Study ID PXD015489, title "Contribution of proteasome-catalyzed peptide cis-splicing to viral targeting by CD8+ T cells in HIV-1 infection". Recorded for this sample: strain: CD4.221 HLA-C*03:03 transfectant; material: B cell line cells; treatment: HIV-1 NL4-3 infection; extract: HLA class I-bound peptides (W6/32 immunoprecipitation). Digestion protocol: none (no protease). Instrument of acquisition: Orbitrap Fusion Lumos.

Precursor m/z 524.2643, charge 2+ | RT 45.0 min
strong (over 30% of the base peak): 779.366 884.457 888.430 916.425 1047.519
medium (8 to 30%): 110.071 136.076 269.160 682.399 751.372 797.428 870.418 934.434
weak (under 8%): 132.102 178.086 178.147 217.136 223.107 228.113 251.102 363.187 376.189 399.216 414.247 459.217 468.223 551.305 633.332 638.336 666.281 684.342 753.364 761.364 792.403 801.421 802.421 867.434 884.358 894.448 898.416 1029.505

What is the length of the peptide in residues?
The peptide is 9 residues long.

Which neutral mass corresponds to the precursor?
Neutral mass = 2 × (m/z − 1.00728) = 1046.514 Da.

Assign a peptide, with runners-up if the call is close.
YSDGRSLHL
Reliability: almost certain, 99%

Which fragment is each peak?
110.071,imm. H
132.102,y1+
136.076,imm. Y
223.107,a2+
251.102,b2+
269.160,y2+
399.216,y7++
414.247,int(GRSL)
666.281,b6+
682.399,y6+
751.372,a7+
761.364,b7-H2O+
779.366,b7+
797.428,y7+
867.434,y8-NH3+
884.457,y8+
888.430,a8+
898.416,b8-H2O+
916.425,b8+
1047.519,precursor+

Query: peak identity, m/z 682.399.
The peak at m/z 682.399 belongs to y6+, i.e. the last 6 residues (GRSLHL), charge 1+.

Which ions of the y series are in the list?
y1, y2, y6, y7 and y8.